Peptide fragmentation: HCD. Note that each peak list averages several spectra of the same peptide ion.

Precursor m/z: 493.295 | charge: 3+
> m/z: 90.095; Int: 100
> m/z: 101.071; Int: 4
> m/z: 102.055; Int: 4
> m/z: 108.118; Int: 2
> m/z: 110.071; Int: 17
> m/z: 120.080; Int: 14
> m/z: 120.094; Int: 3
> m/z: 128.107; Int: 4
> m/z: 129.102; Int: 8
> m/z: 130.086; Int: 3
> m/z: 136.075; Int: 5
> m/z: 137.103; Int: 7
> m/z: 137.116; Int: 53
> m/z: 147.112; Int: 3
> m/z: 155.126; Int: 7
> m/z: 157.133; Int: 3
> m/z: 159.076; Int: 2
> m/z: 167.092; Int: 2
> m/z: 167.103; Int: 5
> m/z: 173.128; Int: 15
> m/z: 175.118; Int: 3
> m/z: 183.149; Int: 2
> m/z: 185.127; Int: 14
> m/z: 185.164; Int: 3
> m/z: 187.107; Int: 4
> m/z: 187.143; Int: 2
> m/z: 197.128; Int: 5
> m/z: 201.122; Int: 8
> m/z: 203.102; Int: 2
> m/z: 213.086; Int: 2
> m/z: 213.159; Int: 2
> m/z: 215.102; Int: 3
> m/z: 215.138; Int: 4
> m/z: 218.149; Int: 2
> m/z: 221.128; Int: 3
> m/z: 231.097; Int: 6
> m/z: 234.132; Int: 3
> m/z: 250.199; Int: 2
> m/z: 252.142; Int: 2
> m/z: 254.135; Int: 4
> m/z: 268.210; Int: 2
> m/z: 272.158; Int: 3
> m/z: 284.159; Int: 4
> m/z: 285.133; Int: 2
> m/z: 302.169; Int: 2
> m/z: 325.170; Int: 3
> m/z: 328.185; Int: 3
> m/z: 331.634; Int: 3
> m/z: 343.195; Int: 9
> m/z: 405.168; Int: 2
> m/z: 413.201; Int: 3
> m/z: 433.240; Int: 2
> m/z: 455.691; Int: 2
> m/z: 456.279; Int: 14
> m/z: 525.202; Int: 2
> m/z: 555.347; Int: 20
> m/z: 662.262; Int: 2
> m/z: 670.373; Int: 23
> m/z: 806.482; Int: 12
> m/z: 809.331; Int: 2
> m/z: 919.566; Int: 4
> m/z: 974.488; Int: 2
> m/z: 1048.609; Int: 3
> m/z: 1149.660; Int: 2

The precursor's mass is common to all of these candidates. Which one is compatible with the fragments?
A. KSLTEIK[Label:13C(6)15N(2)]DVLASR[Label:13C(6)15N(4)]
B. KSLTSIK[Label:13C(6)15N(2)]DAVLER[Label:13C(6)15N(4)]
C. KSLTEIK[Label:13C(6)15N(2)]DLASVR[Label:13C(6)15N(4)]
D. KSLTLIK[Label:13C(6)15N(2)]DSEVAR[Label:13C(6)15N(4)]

Best fit: A
Matching b and y ions: 10 for A, 3 for B, 7 for C and 3 for D.

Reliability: 99%
Fragment annotation: 185.127 y1 +R[Label:13C(6)15N(4)], 272.158 y2 +S, 343.195 y3 +A, 456.279 y4 +L, 555.347 y5 +V, 670.373 y6 +D, 806.482 y7 +K[Label:13C(6)15N(2)], 919.566 y8 +I, 1048.609 y9 +E, 1149.660 y10 +T, 328.185 b6-NH3^2+, 284.159 int. SLT-H2O, 302.169 int. SLT, 102.055 immonium E